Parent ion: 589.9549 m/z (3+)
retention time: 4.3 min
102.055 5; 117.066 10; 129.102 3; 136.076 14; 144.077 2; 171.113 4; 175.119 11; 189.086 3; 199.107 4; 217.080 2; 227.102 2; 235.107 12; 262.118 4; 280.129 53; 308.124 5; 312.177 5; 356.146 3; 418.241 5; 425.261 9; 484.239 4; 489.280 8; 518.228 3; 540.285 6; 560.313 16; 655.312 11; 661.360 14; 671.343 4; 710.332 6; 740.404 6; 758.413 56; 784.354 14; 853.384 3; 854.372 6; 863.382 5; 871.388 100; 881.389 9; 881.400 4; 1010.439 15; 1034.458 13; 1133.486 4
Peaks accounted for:
ion	m/z
Imm-E	102.055
y1	175.119
PEE internal	356.146
y4	418.241
b4	484.239
y5	489.280
y6	560.313
y7	661.360
b6	710.332
y8-H2O	740.404
y8	758.413
b8-H2O	863.382
b8	881.400
b9	1010.439
Best candidate: KPEEPENGEPTAAATAR [99%]
Elemental formula: C73H118N22O29 | Calculated mass: 1766.8435 Da | Precursor error: -0.4 ppm | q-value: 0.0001 | Stretches of unproven order: K1-E4, P5-E6, N7-G8, A14-A16

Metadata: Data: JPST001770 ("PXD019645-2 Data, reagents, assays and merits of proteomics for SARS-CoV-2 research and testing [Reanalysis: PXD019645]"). Digestion protease: trypsin. Recorded on Orbitrap Fusion Lumos.